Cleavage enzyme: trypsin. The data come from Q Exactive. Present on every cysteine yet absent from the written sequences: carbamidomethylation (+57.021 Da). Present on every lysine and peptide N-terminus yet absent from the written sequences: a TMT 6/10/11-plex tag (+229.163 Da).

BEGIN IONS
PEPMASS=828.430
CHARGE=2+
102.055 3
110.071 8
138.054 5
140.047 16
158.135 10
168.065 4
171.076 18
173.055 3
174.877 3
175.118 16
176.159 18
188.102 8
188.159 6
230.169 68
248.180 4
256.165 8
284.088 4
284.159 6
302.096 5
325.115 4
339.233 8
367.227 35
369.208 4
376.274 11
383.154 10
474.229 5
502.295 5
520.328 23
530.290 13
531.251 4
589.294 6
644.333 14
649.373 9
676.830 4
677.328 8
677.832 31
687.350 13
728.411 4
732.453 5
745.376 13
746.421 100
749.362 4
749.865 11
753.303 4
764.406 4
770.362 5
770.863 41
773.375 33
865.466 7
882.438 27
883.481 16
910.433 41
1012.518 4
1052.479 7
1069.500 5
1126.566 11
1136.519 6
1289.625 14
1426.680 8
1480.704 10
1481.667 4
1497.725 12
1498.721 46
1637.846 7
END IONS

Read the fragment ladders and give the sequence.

The neutral mass is 1654.845 Da for the 2+ precursor at m/z 828.430.

Reading the y ions from the C-terminus, with water plus a proton (19.018) as the start:
y1 376.274: +357.256 = K(+229.16)
y3 520.328: +144.054 = a gap that may be G + S (this step gives no order)
y4 649.373: +129.045 = E
y5 746.421: +97.048 = P
y6 883.481: +137.060 = H
y7 1012.518: +129.037 = E
y8 1126.566: +114.048 = N
y9 1289.625: +163.059 = Y
The whole peptide (MH+) lies 366.23 above the last y ion, matching H with the terminal +229.16

b series, read from the N-terminus, beginning at a proton (1.007):
b1 367.227: +366.220 = H with the terminal +229.16
b2 530.290: +163.063 = Y
b3 644.333: +114.043 = N
b4 773.375: +129.042 = E
b5 910.433: +137.058 = H
b7 1136.519: +226.086 = a gap that may be E + P (this step gives no order)
MH+ less water exceeds the last b ion by 501.32, corresponding to a gap (residues unknown)

Result: HYNEHPE[gap 144.054]K, incomplete where a mass is shown.

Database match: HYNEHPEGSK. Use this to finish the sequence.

144.054 = GS (calculated 144.053)
Calculated mass 1654.847 Da; observed 1654.845 Da.

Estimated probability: 0.99
Fragment ions: 102.055 = immonium E, 110.071 = immonium H, 230.169 = tag ion, 339.233 = a1, 367.227 = b1, 376.274 = y1, 502.295 = a2, 520.328 = y3, 530.290 = b2, 644.333 = b3, 649.373 = y4, 728.411 = y5-H2O, 745.376 = a4, 746.421 = y5, 773.375 = b4, 865.466 = y6-H2O, 882.438 = a5, 883.481 = y6, 910.433 = b5, 1012.518 = y7, 1126.566 = y8, 1136.519 = b7, 1289.625 = y9